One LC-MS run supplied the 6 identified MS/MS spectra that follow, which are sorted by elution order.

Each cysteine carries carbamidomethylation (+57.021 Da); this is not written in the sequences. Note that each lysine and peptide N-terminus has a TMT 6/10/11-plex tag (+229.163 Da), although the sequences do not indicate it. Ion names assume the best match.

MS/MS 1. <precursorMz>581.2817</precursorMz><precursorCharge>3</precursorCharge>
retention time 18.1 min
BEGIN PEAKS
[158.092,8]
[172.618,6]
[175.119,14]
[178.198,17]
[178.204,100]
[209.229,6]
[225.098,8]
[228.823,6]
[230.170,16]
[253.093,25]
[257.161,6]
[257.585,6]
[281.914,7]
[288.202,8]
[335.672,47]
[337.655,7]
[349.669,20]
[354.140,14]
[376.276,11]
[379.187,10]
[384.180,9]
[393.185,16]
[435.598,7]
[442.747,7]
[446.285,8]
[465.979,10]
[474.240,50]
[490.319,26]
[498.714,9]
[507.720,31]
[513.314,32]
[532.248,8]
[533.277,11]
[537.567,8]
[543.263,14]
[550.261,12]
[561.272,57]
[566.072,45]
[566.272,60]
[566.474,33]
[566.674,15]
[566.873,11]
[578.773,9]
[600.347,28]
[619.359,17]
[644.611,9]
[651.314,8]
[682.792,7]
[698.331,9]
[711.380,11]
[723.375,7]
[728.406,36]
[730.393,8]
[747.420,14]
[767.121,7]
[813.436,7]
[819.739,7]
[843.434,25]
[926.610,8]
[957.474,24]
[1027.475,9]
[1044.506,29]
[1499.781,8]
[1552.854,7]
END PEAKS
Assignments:
- y(1)-NH3, 158.09
- y(1), 175.12
- internal-SH, 225.10
- cleaved tag, 230.17
- y(4)++, 257.16
- y(2), 288.20
- b(4)++, 349.67
- b(5)-H2O++, 384.18
- b(5)++, 393.19
- b(2), 474.24
- b(7)-H2O++, 498.71
- b(7)++, 507.72
- y(4), 513.31
- a(3), 533.28
- b(3)-H2O, 543.26
- b(3), 561.27
- y(5), 600.35
- b(4), 698.33
- y(6)-NH3, 711.38
- y(6), 728.41
- y(7), 843.43
- y(8), 957.47
- y(9)-NH3, 1027.48
- y(9), 1044.51
Match: EDSHSNDQSPQIR - 0.99
Formula: C67[13C]4H113N22[15N]O28
Monoisotopic mass: 1740.8230 Da
Matched intensity: 43%

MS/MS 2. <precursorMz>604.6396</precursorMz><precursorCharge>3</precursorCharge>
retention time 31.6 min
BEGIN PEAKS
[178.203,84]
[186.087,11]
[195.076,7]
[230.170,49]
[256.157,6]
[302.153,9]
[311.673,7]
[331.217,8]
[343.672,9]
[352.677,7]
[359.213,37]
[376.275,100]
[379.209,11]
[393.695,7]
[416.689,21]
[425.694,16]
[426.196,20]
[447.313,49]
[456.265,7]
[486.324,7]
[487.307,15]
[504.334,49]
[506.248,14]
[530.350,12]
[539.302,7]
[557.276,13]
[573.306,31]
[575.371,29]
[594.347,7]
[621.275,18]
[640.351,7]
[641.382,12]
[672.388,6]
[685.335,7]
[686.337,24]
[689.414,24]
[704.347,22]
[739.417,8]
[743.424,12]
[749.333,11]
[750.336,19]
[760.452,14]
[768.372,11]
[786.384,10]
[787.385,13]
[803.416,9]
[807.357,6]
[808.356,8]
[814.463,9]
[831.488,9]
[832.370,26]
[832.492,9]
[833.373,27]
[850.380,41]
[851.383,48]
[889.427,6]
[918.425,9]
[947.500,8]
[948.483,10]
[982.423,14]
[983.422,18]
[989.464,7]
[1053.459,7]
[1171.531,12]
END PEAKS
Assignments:
- cleaved tag, 230.17
- a(1), 331.22
- b(1), 359.21
- y(1), 376.28
- y(2)-H2O, 486.32
- y(2)-NH3, 487.31
- y(2), 504.33
- b(2), 506.25
- b(3)-CH4SO, 557.28
- y(3), 575.37
- b(3), 621.28
- y(4)-NH3, 672.39
- b(4)-CH4SO, 685.34
- y(4), 689.41
- y(5)-NH3, 743.42
- b(4), 749.33
- y(5), 760.45
- b(5)-CH4SO, 786.38
- y(6)-NH3, 814.46
- y(6), 831.49
- b(5)-H2O, 832.37
- b(5)-H2O isotope, 833.37
- b(5), 850.38
Match: EM(ox)DQTMAANAQK - 0.99
Formula: C68[13C]8H128N18[15N]2O26S2
Monoisotopic mass: 1810.8959 Da
Matched intensity: 47%

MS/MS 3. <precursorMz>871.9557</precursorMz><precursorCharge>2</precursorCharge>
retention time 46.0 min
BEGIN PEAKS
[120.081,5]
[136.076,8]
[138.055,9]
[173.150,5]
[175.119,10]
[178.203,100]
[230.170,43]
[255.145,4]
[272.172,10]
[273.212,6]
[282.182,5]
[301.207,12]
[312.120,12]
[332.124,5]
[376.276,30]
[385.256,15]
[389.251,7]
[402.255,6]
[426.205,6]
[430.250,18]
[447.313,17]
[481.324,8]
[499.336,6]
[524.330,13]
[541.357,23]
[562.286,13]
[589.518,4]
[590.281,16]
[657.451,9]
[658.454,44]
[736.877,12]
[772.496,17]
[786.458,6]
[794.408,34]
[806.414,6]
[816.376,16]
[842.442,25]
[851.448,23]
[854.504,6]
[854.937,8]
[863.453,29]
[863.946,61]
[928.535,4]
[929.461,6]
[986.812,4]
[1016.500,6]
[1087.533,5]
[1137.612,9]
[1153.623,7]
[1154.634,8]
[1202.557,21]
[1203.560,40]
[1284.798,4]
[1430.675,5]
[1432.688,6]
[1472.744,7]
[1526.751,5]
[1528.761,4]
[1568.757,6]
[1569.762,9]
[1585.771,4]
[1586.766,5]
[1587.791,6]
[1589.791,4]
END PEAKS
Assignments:
- y(1), 175.12
- cleaved tag, 230.17
- y(2)-NH3, 255.15
- y(2), 272.17
- a(1), 273.21
- b(1), 301.21
- a(2), 402.26
- b(2), 430.25
- y(4)-NH3, 524.33
- y(4), 541.36
- a(3), 562.29
- b(3), 590.28
- b(5), 816.38
- b(6), 929.46
- b(7), 1016.50
- b(8), 1087.53
- y(10), 1153.62
- y(10) isotope, 1154.63
- b(9), 1202.56
Match: AECPELSADLRPR - 0.98
Formula: C70[13C]4H124N21[15N]O24S
Monoisotopic mass: 1741.8984 Da
Matched intensity: 27%

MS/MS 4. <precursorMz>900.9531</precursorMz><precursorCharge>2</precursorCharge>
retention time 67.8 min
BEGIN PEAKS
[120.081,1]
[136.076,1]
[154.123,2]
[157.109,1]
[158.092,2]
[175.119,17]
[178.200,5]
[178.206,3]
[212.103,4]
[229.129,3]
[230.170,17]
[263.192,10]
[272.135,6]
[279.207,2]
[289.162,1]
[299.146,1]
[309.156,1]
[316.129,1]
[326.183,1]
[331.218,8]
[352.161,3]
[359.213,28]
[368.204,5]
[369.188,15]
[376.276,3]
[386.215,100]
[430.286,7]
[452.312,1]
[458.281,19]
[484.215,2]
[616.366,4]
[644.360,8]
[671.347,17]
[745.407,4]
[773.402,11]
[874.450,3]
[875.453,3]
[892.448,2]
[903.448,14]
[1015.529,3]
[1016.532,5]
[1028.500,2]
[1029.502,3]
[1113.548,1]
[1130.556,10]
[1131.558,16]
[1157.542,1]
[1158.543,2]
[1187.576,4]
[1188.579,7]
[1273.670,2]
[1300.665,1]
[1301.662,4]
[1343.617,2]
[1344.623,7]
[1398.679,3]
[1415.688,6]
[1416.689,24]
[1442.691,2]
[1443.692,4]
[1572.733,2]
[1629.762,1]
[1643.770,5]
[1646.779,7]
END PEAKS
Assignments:
- y(1)-H2O, 157.11
- y(1)-NH3, 158.09
- y(1), 175.12
- internal-PN, 212.10
- cleaved tag, 230.17
- y(2)-NH3, 272.14
- y(2), 289.16
- internal-WE, 316.13
- a(1), 331.22
- b(1), 359.21
- y(3)-H2O, 368.20
- y(3)-NH3, 369.19
- y(3), 386.22
- a(2), 430.29
- b(2), 458.28
- y(4)-NH3, 484.22
- a(3), 616.37
- b(3), 644.36
- y(6), 671.35
- a(4), 745.41
- b(4), 773.40
- b(6), 1015.53
- y(9), 1028.50
- b(7), 1130.56
- y(10), 1157.54
- y(10) isotope, 1158.54
- b(8), 1187.58
- b(9), 1300.67
- y(11), 1343.62
- b(10), 1415.69
- y(12), 1442.69
Match: EVWEELDGLDPNR - 0.99
Formula: C76[13C]4H122N19[15N]O27
Monoisotopic mass: 1799.8893 Da
Matched intensity: 67%

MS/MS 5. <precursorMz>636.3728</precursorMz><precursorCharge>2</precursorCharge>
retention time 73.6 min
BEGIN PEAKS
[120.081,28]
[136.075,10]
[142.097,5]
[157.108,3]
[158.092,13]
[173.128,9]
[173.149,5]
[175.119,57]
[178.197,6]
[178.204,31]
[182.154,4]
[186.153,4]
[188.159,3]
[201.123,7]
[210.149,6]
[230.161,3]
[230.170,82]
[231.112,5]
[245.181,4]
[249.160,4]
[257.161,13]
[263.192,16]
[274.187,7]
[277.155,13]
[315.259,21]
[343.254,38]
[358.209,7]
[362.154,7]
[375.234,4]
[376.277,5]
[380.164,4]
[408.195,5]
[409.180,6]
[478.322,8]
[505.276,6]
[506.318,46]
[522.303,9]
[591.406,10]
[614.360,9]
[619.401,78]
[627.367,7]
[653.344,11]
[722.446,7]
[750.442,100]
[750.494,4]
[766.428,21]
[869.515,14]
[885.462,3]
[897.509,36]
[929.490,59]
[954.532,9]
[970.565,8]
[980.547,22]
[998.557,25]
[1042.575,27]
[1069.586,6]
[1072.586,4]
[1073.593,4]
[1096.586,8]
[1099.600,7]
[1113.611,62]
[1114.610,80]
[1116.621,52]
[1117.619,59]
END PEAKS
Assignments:
- immonium F, 120.08
- immonium Y, 136.08
- y(1)-H2O, 157.11
- y(1)-NH3, 158.09
- internal-TV-CO, 173.13
- y(1), 175.12
- internal-TV, 201.12
- cleaved tag, 230.17
- internal-YL-CO, 249.16
- y(2)-NH3, 257.16
- y(2), 274.19
- internal-YL, 277.16
- a(1), 315.26
- b(1), 343.25
- y(3)-NH3, 358.21
- internal-MFT-H2O, 362.15
- y(3), 375.23
- internal-MFT, 380.16
- internal-YLM, 408.20
- a(2), 478.32
- y(4)-NH3, 505.28
- b(2), 506.32
- y(4), 522.30
- a(3), 591.41
- b(3), 619.40
- precursor-H2O++, 627.37
- y(5), 653.34
- a(4), 722.45
- b(4), 750.44
- y(6), 766.43
- a(5), 869.52
- b(5), 897.51
- y(7), 929.49
- a(6), 970.57
- b(6)-H2O, 980.55
- b(6), 998.56
Match: LYLMFTVR - 0.99
Formula: C58[13C]4H99N12[15N]O13S
Monoisotopic mass: 1270.7311 Da
Matched intensity: 65%

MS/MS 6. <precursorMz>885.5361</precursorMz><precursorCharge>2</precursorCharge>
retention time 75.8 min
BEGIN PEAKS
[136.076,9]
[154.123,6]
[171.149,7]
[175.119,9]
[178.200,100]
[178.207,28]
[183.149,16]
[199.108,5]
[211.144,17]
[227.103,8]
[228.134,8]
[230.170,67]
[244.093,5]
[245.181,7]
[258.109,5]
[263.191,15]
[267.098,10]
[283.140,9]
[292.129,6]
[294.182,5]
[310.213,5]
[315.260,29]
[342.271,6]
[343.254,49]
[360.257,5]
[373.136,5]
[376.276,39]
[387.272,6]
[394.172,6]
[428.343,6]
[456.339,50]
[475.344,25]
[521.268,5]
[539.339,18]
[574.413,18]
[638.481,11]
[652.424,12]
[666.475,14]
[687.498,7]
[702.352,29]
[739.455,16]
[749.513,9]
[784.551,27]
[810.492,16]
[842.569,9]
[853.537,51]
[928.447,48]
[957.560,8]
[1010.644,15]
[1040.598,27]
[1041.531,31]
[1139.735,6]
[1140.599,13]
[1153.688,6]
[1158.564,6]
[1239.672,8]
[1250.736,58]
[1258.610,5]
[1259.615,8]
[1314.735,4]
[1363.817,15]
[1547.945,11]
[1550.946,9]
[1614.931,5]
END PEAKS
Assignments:
- immonium Y, 136.08
- cleaved tag, 230.17
- a(1), 315.26
- b(1), 343.25
- y(1), 376.28
- a(2), 428.34
- b(2), 456.34
- y(2), 539.34
- a(4), 638.48
- y(3), 652.42
- b(4), 666.48
- y(4), 739.46
- b(5)-CH4SO, 749.51
- y(5), 810.49
- precursor-CH4SO++, 853.54
- y(6), 957.56
- y(7)-CH4SO, 1040.60
- y(8)-CH4SO, 1153.69
- y(9)-CH4SO, 1250.74
- y(9), 1314.74
- y(10)-CH4SO, 1363.82
Match: ILPIM(ox)FASLYK - 0.99
Formula: C80[13C]8H142N14[15N]2O19S
Monoisotopic mass: 1769.0567 Da
Matched intensity: 47%

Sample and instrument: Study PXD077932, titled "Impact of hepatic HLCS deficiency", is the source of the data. The sample derives from Mus musculus. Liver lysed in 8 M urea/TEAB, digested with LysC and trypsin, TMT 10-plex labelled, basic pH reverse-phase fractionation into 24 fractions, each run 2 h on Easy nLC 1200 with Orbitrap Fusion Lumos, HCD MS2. Experimental condition: run type: fraction series; material: liver; genotype: Hlcs floxed; time: 24 h fasted; tmt mix: eGFP-injected control and iCre-injected Hlcs liver knockout; fraction: 23. Digest: trypsin. Fragmentation was carried out by HCD, with Orbitrap Fusion Lumos as the instrument.